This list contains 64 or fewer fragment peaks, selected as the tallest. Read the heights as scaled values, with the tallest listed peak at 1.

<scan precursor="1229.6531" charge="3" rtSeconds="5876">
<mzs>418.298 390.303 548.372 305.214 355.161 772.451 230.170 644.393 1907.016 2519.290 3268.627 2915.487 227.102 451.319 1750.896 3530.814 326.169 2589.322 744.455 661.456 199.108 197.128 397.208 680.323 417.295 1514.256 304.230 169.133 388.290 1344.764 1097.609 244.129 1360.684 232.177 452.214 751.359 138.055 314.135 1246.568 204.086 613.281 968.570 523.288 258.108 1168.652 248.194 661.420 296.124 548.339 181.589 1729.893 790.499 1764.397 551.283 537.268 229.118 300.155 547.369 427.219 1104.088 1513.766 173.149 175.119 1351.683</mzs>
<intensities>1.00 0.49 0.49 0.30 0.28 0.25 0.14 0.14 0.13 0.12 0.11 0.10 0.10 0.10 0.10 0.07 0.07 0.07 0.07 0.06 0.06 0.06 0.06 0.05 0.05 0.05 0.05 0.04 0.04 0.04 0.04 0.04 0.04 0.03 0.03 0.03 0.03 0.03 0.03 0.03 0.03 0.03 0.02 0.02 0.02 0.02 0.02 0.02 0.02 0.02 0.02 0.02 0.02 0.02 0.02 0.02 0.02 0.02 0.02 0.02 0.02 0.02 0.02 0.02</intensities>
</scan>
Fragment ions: y1 451.319; y2 548.372; y3 661.456; y4 790.499; y9 1344.764; y14 1907.016; y20 2519.290; y24 2915.487; b1 418.298; b3 644.393; b4 772.451; b6 968.570; b7 1097.609; b8 1168.652; y22-NH3++ 1351.683; a1 390.303; a4 744.455; internal-PV-CO 169.133; internal-PV 197.128; internal-PE-CO 199.108; internal-PE 227.102; internal-VE 229.118; internal-EQ 258.108; internal-PSE-H2O 296.124; internal-VEA 300.155; internal-PSE 314.135; internal-PVE 326.169; internal-PEQ 355.161; internal-PVEA 397.208; internal-PSEI 427.219; internal-PEQP 452.214; internal-PEQPV 551.283; internal-PSEIAD 613.281; internal-PEQPVE 680.323; whole tag 305.214
Ranking:
1. (tmtpro)-LPEQPVEAPSEIADSSMTRPQESLELPK(tmtpro) | 90%
PTMs: a TMTpro tag on the N-terminus and a TMTpro tag on K28
Mass error: +0.1 ppm
Intensity explained: 79%
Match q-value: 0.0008
Species: Mus musculus
Observed mass: 3685.937 Da
Order not shown by the fragments: P2-E3, P5-V6, P9-D14, S15-R19, P20-L24

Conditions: The sample material stems from Mus musculus. Recorded for this sample: material: chondrocytes; extract: total protein (unenriched); fraction: 07. The enzyme used for digestion was trypsin. The data come from Orbitrap Fusion Lumos.